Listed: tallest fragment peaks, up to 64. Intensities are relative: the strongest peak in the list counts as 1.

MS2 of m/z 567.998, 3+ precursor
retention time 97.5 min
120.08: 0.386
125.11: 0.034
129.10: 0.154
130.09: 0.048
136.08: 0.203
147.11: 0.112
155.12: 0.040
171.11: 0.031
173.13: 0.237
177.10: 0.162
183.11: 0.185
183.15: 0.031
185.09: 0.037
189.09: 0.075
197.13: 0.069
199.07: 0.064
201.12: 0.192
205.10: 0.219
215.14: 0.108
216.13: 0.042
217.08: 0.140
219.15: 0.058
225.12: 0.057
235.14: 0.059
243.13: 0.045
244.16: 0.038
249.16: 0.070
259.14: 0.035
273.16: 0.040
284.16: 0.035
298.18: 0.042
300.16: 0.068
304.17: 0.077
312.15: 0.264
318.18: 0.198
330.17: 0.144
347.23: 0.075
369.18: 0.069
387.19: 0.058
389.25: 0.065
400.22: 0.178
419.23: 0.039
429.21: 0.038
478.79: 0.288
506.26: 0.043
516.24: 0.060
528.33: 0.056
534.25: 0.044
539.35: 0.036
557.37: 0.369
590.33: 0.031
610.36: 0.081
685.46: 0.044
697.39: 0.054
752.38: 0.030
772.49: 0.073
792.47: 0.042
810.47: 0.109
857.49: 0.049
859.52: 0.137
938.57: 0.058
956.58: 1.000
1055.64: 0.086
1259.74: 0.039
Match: LSELGFVPSSKPISIK, probability 0.99
Elemental formula: C79H132N18O23 | Calculated mass: 1700.9713 Da | Share of listed intensity explained: 82% | Measured neutral mass: 1700.972 Da | Residues whose order the peaks leave open: L1-S2, G5-F6, P12-I13, S14-I15
Fragment matches: 120.08 imm. F, 129.10 y1-H2O, 130.09 y1-NH3, 147.11 y1, 171.11 internal-LG, 173.13 a2, 177.10 internal-GF-CO, 183.11 b2-H2O, 185.09 internal-PS, 189.09 internal-SE-CO, 197.13 internal-VP, 199.07 internal-SE-H2O, 201.12 b2, 205.10 internal-GF, 215.14 internal-EL-CO, 216.13 internal-SK, 217.08 internal-SE, 225.12 internal-EL-H2O, 243.13 internal-EL, 284.16 internal-VPS, 298.18 internal-PIS, 300.16 internal-ELG, 304.17 internal-GFV, 312.15 b3-H2O, 318.18 internal-LGF, 330.17 b3, 347.23 y3, 387.19 internal-SELG, 400.22 internal-PSSK, 478.79 y9^2+, 528.33 y10^2+, 539.35 y5-H2O, 557.37 y5, 610.36 internal-PSSKPI, 685.46 y6, 772.49 y7, 859.52 y8, 938.57 y9-H2O, 956.58 y9, 1055.64 y10, 1259.74 y12

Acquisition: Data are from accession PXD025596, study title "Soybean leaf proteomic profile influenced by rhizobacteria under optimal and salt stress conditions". The sample was taken from Glycine max. Leaf protein extracted with a plant total protein kit after methanol/acetone washes, tryptic digestion, shotgun LC-MS/MS on Orbitrap, Mascot search against soybean RefSeq. Conditions of this sample: material: leaf; setting: growth chamber, vermiculite; time: 28 days after planting. For digestion, trypsin was used. The mass spectrometer was Q Exactive HF.